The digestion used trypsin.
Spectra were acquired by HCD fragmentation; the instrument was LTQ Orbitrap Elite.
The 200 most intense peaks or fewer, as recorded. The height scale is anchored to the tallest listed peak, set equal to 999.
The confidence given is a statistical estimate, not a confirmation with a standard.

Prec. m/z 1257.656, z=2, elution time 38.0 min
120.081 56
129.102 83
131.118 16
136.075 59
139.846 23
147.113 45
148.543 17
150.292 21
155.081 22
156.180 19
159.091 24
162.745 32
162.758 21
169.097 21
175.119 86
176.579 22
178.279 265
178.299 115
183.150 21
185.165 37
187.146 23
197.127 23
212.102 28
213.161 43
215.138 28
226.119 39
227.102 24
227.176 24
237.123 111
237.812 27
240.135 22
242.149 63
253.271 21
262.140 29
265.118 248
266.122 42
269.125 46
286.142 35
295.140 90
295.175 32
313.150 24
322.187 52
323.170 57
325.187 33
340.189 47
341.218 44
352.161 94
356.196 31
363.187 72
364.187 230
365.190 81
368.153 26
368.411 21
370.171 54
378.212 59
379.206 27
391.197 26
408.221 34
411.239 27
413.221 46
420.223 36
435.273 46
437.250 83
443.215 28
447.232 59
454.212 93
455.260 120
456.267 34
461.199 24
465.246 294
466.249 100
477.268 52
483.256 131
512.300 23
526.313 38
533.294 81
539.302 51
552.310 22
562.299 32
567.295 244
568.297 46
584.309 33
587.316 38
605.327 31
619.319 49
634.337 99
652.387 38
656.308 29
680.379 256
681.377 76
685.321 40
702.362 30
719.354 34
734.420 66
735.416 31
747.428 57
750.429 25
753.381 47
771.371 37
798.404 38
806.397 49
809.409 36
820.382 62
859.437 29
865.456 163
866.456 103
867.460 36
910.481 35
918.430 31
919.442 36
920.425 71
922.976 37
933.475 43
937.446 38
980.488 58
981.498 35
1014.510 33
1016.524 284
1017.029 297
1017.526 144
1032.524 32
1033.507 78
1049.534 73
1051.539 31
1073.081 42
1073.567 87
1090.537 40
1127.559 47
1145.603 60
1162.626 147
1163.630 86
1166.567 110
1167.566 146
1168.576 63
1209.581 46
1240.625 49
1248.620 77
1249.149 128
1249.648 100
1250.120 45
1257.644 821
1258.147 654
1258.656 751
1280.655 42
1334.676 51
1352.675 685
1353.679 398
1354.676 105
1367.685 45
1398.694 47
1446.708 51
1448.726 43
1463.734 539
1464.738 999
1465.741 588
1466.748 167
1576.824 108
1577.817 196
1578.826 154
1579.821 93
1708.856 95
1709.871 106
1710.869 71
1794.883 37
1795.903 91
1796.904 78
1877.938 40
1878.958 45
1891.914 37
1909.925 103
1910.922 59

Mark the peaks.
147.113: y1 | 262.140: y2 | 363.187: y3 | 533.294: y5 | 634.337: y6 | 747.428: y7 | 910.481: y8 | 1352.675: y12 | 1016.524: y19^2 | 1073.081: y20^2 | 155.081: b2 | 212.102: b3 | 269.125: b4 | 370.171: b5 | 483.256: b6 | 1049.534: b12 | 1162.626: b13 | 129.102: y1-H2O | 1334.676: y12-H2O | 1448.726: y13-NH3 | 352.161: b5-H2O | 465.246: b6-H2O | 562.299: b7-H2O | 619.319: b8-H2O | 455.260: a6 | 1249.149: precursor-NH3^2 | 1257.644: precursor^2 | 226.119: GPA internal | 313.150: PGGT internal | 323.170: PGPA internal | 340.189: IPE internal | 413.221: PAML internal | 454.212: PGPAM internal | 567.295: PGPAML internal | 136.075: immonium Y | 456.267: a6 M+1 | 466.249: b6-H2O M+1 | 568.297: PGPAML internal M+1 | 1017.029: y19^2 M+1 | 1017.526: y19^2 M+2 | 1163.630: b13 M+1 | 1249.648: precursor-NH3^2 M+1 | 1258.147: precursor^2 M+1 | 1258.656: precursor^2 M+2 | 1353.679: y12 M+1 | 1354.676: y12 M+2

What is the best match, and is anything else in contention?
GPGGTLPGPAMLIPELCYLTGLTDK
Est. probability: 99%

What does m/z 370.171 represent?
At m/z 370.171 the ion is b5, which denotes the first 5 residues (GPGGT), charge 1+.

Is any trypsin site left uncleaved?
None were missed.

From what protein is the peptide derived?
Piwi-like protein 1 (Piwil1, Q9JMB7), residues 372 to 396.

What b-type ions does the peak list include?
b2, b3, b4, b5, b6, b12 and b13.